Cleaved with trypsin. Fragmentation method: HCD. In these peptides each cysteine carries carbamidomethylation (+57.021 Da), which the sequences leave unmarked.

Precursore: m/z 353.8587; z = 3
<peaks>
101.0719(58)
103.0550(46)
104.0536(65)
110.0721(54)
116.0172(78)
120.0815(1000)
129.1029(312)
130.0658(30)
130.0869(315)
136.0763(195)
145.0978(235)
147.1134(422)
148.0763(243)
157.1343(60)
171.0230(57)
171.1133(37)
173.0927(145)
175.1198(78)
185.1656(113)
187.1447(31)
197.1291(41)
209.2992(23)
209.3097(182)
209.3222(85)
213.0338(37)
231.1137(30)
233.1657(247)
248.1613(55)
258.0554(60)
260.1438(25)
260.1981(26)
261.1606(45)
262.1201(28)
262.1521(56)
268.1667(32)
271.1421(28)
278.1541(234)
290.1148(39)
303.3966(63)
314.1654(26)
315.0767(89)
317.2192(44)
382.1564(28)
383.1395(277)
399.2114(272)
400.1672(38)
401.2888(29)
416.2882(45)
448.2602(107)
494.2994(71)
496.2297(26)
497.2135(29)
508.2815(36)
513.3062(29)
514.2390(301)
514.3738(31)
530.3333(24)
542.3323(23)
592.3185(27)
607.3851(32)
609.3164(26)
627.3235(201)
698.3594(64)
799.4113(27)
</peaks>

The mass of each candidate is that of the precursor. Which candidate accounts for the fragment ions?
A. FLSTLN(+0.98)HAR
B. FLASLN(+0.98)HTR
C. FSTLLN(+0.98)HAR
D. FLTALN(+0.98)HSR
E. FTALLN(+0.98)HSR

D; FLTALN(+0.98)HSR.

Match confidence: secure, 99%
Labelled peaks: 175.1198 [y1]; 262.1521 [y2]; 399.2114 [y3]; 514.2390 [y4]; 627.3235 [y5]; 314.1654 [y5^2]; 698.3594 [y6]; 799.4113 [y7]; 261.1606 [b2]; 496.2297 [y4-H2O]; 497.2135 [y4-NH3]; 609.3164 [y5-H2O]; 233.1657 [a2]; 110.0721 [immonium H]; 120.0815 [immonium F]